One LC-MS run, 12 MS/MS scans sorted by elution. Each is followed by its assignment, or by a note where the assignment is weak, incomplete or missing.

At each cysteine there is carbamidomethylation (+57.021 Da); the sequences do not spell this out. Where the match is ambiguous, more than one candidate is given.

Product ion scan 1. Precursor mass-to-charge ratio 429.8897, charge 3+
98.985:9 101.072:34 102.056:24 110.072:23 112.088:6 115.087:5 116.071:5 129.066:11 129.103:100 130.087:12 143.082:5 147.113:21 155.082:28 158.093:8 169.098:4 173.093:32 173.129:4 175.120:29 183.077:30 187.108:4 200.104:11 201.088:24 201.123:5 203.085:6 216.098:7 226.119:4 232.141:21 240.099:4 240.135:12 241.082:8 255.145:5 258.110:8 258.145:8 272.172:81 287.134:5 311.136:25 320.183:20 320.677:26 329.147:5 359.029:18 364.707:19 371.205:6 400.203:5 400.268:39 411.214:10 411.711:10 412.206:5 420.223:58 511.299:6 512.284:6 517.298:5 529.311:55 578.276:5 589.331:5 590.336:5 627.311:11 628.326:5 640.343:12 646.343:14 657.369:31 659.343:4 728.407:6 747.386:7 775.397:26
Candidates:
  (ac)-ADGVKPQTNSTK [very low]
Fragment assignments: 101.072 = immonium Q | 116.071 = y2-NH3++ | 129.103 = y1-H2O | 130.087 = y1-NH3 | 147.113 = y1 | 201.088 = a2 | 258.110 = a3 | 411.214 = b8-H2O++ | 411.711 = b8-NH3++ | 420.223 = b8++ | 775.397 = y7

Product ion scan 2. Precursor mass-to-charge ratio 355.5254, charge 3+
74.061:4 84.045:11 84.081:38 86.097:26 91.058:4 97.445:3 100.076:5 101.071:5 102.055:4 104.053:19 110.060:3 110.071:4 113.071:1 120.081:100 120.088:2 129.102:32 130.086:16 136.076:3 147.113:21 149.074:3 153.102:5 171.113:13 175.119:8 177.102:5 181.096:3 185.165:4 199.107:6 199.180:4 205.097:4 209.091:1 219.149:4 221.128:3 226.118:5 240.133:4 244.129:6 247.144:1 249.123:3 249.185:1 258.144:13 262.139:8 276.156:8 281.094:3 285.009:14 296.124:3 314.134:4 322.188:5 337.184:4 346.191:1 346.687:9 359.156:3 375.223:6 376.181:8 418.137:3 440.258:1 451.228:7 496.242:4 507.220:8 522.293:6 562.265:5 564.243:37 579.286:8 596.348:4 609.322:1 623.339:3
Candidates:
  (+26)-ATDKTFVEK [high]
Precursor error: -0.6 ppm
Matched intensity: 51%
Fragment assignments: 74.061 = y1++ | 84.045 = immonium E-H2O | 84.081 = immonium K-NH3 | 102.055 = immonium E | 120.081 = immonium F | 129.102 = y1-H2O | 130.086 = y1-NH3 | 147.113 = y1 | 171.113 = a2 | 181.096 = b2-H2O | 199.107 = b2 | 258.144 = y2-H2O | 276.156 = y2 | 296.124 = b3-H2O | 314.134 = b3 | 375.223 = y3 | 522.293 = y4 | 623.339 = y5

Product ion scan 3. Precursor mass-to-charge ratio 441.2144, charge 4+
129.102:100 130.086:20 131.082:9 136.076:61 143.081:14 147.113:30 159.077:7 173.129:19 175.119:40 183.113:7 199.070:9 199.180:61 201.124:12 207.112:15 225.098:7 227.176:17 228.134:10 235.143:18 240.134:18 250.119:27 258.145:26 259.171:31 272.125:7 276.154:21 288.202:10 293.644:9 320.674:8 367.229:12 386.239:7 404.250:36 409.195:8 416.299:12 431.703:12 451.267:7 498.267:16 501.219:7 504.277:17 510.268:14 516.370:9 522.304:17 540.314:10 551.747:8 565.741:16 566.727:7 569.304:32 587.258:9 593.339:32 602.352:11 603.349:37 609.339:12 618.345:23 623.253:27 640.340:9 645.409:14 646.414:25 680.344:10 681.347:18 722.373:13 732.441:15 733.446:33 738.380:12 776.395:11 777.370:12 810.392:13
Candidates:
  LIQSHPESAEDLKEK with a calcium ion in place of two protons (+37.947 Da); the site is not settled [high]
Fragment assignments: 129.102 = y1-H2O | 130.086 = y1-NH3 | 147.113 = y1 | 199.180 = a2 | 227.176 = b2 | 258.145 = y2-H2O | 259.171 = y4++ | 276.154 = y2 | 386.239 = y3-H2O | 404.250 = y3 | 501.219 = b9++ | 565.741 = b10++ | 623.253 = b11++

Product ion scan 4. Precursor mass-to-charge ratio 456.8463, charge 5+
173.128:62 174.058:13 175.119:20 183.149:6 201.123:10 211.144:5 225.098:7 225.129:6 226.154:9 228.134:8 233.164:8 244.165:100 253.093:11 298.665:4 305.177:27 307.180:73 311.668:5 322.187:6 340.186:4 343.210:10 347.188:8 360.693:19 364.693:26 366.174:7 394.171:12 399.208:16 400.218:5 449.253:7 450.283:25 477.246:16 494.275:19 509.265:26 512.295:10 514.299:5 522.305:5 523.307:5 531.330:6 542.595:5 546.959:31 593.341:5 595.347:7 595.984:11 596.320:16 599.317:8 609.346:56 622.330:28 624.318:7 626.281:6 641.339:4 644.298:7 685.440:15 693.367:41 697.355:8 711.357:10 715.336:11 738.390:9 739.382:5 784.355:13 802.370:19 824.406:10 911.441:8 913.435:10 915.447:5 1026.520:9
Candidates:
  KIDHFLGDRPTATVN(deam)GGRPAR isolated at M+1 [moderate]
Fragment assignments: 175.119 = y1 | 298.665 = y6-NH3++ | 307.180 = y6++ | 340.186 = b3-NH3 | 343.210 = y3 | 364.693 = y7++ | 366.174 = internal IDH | 477.246 = b4-NH3 | 494.275 = b4 | 509.265 = y15+++ | 546.959 = y16+++ | 595.984 = y17+++ | 596.320 = y6-NH3 | 599.317 = y12++ | 624.318 = b5-NH3 | 641.339 = b5 | 711.357 = y7-NH3

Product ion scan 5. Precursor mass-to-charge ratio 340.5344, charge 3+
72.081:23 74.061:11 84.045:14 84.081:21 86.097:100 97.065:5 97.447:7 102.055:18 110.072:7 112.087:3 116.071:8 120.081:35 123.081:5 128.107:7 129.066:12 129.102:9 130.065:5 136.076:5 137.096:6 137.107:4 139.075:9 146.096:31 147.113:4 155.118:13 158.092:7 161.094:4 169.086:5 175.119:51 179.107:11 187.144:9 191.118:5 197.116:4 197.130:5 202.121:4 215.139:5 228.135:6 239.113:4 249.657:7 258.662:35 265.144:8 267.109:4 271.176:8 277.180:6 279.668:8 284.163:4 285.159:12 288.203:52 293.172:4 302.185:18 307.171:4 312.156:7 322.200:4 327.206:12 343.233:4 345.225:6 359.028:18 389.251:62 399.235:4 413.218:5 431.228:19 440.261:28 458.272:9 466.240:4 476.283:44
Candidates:
  (+26)-FKELSTLR [high]
Precursor error: +0.2 ppm
Matched intensity: 62%
Fragment assignments: 74.061 = immonium T | 84.045 = immonium E-H2O | 84.081 = immonium K-NH3 | 86.097 = immonium L/I | 102.055 = immonium E | 112.087 = immonium R-NH3 | 120.081 = immonium F | 146.096 = a1 | 158.092 = y1-NH3 | 175.119 = y1 | 187.144 = internal TL-CO | 197.130 = internal TL-H2O | 215.139 = internal TL | 271.176 = y2-NH3 | 285.159 = b2-NH3 | 288.203 = y2 | 302.185 = b2 | 307.171 = b5-H2O++ | 389.251 = y3 | 413.218 = b3-H2O | 431.228 = b3 | 458.272 = y4-H2O | 476.283 = y4

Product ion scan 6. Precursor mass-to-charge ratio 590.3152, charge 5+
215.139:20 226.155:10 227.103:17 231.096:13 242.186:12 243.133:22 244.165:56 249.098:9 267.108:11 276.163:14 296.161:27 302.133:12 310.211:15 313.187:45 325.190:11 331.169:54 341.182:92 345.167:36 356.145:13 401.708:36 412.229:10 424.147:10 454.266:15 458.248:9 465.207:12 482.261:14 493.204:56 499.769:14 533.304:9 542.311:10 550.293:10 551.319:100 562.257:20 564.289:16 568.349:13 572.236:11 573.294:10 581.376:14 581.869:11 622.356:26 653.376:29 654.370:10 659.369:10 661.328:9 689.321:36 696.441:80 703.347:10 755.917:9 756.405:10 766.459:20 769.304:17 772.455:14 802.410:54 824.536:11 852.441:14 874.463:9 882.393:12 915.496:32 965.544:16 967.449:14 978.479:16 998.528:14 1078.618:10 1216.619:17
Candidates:
  VLVLCLQQMNSFLSRYKDEAQLYK isolated at M+1 [very low]
Fragment assignments: 276.163 = y4++ | 551.319 = y4 | 622.356 = y5 | 874.463 = y14++

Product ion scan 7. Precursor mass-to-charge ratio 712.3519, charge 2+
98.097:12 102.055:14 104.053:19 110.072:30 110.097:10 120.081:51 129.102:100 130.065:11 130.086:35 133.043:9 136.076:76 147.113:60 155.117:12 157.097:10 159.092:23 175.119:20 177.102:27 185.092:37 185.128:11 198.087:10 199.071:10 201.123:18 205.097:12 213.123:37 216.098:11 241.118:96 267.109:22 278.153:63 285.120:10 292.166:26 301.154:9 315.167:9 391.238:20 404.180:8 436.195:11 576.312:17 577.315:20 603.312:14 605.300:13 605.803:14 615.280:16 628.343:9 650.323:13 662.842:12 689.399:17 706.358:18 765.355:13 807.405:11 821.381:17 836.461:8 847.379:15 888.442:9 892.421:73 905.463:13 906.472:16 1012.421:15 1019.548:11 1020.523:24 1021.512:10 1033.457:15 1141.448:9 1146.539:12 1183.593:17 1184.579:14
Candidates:
  (+26)-VDYKADEWLMK [high]
Precursor error: +2.7 ppm
Matched intensity: 58%
Fragment assignments: 98.097 = a1 | 102.055 = immonium E | 104.053 = immonium M | 129.102 = y1-H2O | 130.086 = y1-NH3 | 136.076 = immonium Y | 147.113 = y1 | 159.092 = immonium W | 213.123 = a2 | 241.118 = b2 | 278.153 = y2 | 292.166 = internal YK | 315.167 = internal KAD | 391.238 = y3 | 404.180 = b3 | 577.315 = y4 | 603.312 = b5 | 706.358 = y5 | 821.381 = y6 | 847.379 = b7 | 892.421 = y7 | 1020.523 = y8 | 1033.457 = b8 | 1146.539 = b9 | 1183.593 = y9

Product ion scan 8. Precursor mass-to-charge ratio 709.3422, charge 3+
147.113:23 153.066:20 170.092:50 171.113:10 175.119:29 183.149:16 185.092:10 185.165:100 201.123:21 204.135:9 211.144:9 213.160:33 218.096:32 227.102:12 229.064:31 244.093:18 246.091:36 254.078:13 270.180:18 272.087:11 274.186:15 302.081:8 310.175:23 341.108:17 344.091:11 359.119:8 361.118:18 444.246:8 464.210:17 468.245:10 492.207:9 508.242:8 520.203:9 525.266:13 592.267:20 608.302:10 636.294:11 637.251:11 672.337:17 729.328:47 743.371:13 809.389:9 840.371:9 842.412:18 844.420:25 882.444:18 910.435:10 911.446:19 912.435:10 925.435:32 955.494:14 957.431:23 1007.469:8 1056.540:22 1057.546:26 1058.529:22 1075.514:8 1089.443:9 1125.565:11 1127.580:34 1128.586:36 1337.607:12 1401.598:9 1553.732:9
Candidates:
  IVGLDQVTGM(ox)TETAFGSAYK with a sodium ion in place of a proton (+21.982 Da) (unlocalised) [low]
Fragment assignments: 147.113 = y1 | 185.165 = a2 | 213.160 = b2 | 270.180 = b3 | 310.175 = y2 | 468.245 = y4 | 508.242 = y5-NH3 | 525.266 = y5 | 672.337 = y6 | 743.371 = y7 | 844.420 = y8 | 925.435 = y18-CH4SO++ | 957.431 = y18++

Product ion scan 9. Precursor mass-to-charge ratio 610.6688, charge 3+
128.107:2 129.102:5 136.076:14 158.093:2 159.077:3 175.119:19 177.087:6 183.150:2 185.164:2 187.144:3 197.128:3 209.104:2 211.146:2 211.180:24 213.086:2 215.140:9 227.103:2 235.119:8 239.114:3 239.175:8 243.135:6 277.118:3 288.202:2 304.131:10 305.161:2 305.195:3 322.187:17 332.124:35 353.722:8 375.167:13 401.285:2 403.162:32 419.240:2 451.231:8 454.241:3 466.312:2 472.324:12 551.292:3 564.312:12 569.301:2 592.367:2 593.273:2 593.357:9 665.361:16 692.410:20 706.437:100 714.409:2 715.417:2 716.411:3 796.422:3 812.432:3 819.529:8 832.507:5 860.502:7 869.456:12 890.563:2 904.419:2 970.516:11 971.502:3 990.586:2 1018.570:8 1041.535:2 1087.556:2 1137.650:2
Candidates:
  (+26)-LVARPEPATGFTLEFR [high]
Precursor error: +0.5 ppm
Matched intensity: 35%
Fragment assignments: 158.093 = y1-NH3 | 175.119 = y1 | 211.180 = a2 | 239.175 = b2 | 305.161 = y2-NH3 | 322.187 = y2 | 451.231 = y3 | 454.241 = internal ARPE | 466.312 = b4 | 564.312 = y4 | 665.361 = y5 | 692.410 = b6 | 796.422 = y14++ | 812.432 = y6 | 832.507 = a8 | 860.502 = b8 | 869.456 = y7 | 970.516 = y8 | 1018.570 = b10 | 1041.535 = y9

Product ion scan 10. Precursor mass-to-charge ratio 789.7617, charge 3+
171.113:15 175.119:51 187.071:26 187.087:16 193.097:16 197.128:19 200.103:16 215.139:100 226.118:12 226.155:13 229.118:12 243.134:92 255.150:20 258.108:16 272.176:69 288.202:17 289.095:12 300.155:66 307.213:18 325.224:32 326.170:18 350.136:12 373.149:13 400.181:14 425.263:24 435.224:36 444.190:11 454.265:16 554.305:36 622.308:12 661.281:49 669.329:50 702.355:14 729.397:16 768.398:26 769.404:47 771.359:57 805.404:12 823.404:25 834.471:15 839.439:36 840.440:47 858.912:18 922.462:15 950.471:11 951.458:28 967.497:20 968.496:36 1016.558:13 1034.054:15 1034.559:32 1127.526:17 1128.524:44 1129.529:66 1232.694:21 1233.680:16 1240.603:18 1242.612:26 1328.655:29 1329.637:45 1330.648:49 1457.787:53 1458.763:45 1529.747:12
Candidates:
  WIPTSNPLPQPFKEQLAIMR isolated at M+1 [moderate]
Fragment assignments: 175.119 = y1 | 272.176 = a2 | 729.397 = y12++ | 834.471 = y14++ | 1034.054 = y18++ | 1034.559 = y18++ M+1 | 1232.694 = y10 | 1457.787 = y12

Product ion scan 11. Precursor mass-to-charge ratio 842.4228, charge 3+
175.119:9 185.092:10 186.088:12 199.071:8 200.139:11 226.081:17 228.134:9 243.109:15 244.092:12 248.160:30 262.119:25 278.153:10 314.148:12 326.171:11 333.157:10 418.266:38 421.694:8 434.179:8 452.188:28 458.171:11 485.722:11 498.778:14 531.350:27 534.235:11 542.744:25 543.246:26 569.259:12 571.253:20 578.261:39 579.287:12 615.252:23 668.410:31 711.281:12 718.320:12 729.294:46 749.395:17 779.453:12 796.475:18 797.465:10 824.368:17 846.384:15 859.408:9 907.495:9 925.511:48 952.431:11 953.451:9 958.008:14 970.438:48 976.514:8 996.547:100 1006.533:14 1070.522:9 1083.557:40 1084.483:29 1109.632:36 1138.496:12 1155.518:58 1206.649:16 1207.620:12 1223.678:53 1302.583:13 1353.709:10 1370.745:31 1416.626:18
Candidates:
  (ac)-SNAHYNLQNAFNLAEQHLGLTK [high]
Precursor error: +0.3 ppm
Matched intensity: 79%
Fragment assignments: 186.088 = internal NA | 200.139 = internal NL-CO | 226.081 = b2-H2O | 228.134 = internal NL | 243.109 = internal QN | 244.092 = b2 | 248.160 = y2 | 262.119 = internal FN | 314.148 = internal QNA | 333.157 = internal NAF | 418.266 = y4 | 421.694 = b7++ | 434.179 = b4-H2O | 452.188 = b4 | 485.722 = b8++ | 498.778 = y9++ | 531.350 = y5 | 534.235 = b9-NH3++ | 542.744 = b9++ | 543.246 = b9++ M+1 | 569.259 = b10-H2O++ | 578.261 = b10++ | 615.252 = b5 | 668.410 = y6 | 711.281 = b6-H2O | 729.294 = b6 | 796.475 = y7 | 824.368 = b7-H2O | 907.495 = y8-H2O | 925.511 = y8 | 952.431 = b8-H2O | 970.438 = b8 | 996.547 = y9 | 1084.483 = b9 | 1109.632 = y10 | 1138.496 = b10-NH3 | 1155.518 = b10 | 1206.649 = y11-NH3 | 1223.678 = y11 | 1302.583 = b11 | 1353.709 = y12-NH3 | 1370.745 = y12 | 1416.626 = b12

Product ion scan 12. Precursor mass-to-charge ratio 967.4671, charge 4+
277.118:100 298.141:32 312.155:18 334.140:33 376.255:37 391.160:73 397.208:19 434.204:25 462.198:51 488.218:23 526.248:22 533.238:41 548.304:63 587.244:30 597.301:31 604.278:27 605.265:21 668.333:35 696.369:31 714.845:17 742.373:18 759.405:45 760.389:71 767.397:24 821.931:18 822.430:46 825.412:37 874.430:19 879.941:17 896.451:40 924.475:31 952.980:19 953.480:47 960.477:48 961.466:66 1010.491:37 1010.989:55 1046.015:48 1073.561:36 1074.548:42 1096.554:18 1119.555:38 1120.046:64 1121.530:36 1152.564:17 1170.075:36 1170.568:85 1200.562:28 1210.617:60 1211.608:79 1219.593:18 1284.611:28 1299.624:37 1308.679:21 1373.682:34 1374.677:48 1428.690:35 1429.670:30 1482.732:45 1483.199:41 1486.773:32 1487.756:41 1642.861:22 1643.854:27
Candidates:
  FENAAAGNKPEAVEVTFADFDGVLYHISNPN(deam)GDKTK [high]
Precursor error: -1.1 ppm
Matched intensity: 63%
Fragment assignments: 277.118 = b2 | 298.141 = internal PEA | 334.140 = internal FAD | 376.255 = y3 | 391.160 = b3 | 397.208 = internal PEAV | 434.204 = a4 | 462.198 = b4 | 533.238 = b5 | 548.304 = y5 | 587.244 = b6-NH3 | 597.301 = y11-H2O++ | 604.278 = b6 | 714.845 = b14++ | 742.373 = y7-H2O | 760.389 = y7 | 822.430 = y15++ | 874.430 = y8 | 879.941 = y16++ | 953.480 = y17++ | 961.466 = y9 | 1010.989 = y18++ | 1046.015 = b20-H2O++ | 1074.548 = y10 | 1120.046 = y20++ | 1170.568 = y21++ | 1200.562 = b12 | 1211.608 = y11 | 1284.611 = y23++ | 1299.624 = b13 | 1374.677 = y12 | 1428.690 = b14 | 1482.732 = y27++ | 1487.756 = y13 | 1643.854 = y15

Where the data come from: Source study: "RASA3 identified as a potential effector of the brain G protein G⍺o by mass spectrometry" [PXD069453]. The sample is from Mus musculus. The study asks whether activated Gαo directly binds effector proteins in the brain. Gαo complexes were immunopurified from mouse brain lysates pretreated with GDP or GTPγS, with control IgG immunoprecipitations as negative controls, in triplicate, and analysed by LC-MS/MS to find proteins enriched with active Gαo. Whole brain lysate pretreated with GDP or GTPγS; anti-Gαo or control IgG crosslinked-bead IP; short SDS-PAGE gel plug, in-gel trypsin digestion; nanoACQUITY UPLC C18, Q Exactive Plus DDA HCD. The sample: material: whole brain lysate immunoprecipitate; treatment: control IgG IP; extract: gel plug in-gel tryptic digest. Enzyme: trypsin. Acquisition: HCD on Q Exactive Plus.